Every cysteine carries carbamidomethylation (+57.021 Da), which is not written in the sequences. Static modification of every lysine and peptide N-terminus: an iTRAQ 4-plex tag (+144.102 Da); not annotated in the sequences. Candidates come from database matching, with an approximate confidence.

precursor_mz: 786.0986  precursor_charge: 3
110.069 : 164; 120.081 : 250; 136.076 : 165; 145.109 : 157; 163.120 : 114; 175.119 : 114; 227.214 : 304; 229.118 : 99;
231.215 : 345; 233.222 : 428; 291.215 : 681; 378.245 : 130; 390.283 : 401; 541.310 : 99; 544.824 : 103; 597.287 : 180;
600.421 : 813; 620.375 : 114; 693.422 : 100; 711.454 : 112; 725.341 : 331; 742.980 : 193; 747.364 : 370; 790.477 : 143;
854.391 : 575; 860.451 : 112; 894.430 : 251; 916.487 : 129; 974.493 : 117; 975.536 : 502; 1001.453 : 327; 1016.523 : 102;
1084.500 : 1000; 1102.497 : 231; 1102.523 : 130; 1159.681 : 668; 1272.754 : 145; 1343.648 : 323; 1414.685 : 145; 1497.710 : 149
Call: NNSHQEFTLQATLQPIVK - firm, 99%
Molecular formula: C99[13C]6H170N28[15N]2O31; Monoisotopic mass: 2355.2790 Da; Error: -2.1 ppm; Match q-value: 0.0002; Order taken from the database: N1-H4, L9-Q10, T12-Q14, P15-I16
Assigned peaks: 110.07 Imm-H | 120.08 Imm-F | 145.11 whole tag | 291.22 y1+ | 390.28 y2+ | 597.29 b4+ | 600.42 y4+ | 711.45 y5-NH3+ | 725.34 b5+ | 854.39 b6+ | 1001.45 b7+ | 1084.50 b8-H2O+ | 1102.50 b8+ | 1343.65 b10+ | 1414.69 b11+ | 1497.71 b12-H2O+
Another precursor seems to contribute: SELTGDINEQLVVEFYSK, 3+, precursor 787.08. Ions: 378.25 y2+ | 541.31 y3+ | 747.36 b6+ | 860.45 b7+ | 916.49 y6+ | 974.49 b8+

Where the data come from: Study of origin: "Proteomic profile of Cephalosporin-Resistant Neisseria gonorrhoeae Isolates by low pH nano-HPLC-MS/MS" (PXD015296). The origin of the sample is Neisseria gonorrhoeae. Recorded for this sample: material: cells; medium: GC agar; time: 20 h growth; extract: whole-cell lysate, tryptic peptides; itraq channels: reference strain ATCC 49226 (114) and three cephalosporin-resistant clinical isolates (115, 116, 117). Proteolysis was carried out with trypsin. For these measurements the instrument was Q Exactive.